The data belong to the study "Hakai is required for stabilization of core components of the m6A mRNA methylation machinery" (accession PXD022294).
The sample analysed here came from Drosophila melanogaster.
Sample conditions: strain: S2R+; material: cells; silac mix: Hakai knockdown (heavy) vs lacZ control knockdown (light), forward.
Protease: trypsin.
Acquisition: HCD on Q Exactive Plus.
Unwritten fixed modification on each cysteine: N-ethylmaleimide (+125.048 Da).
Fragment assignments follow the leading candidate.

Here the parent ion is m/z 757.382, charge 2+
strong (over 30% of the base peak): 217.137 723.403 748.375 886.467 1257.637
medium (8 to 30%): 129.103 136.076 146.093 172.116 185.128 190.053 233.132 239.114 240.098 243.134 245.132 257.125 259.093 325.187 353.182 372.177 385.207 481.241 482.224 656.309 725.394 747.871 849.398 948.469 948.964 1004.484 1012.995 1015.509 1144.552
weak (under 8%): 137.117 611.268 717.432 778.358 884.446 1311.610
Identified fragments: 185.13 is y1, 385.21 is y3, 723.40 is y6, 886.47 is y7, 1015.51 is y8, 1144.55 is y9, 1257.64 is y10, 257.13 is b2, 239.11 is b2-H2O, 240.10 is b2-NH3, 353.18 is b3-NH3, 481.24 is b4-H2O, 482.22 is b4-NH3, 611.27 is b5-NH3, 748.38 is parent-H2O^2, 243.13 is internal LE, 259.09 is internal EE, 372.18 is internal LEE, 136.08 is imm. Y
Putative peptide: QQLEEYPQLAER[+10.0083] - near certain
Mods: a heavy SILAC label on R12; Calculated mass: 1512.7448 Da; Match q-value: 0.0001; Source protein: LD38689p (TTLL12, Q7JVG6); Protein's organism: Drosophila melanogaster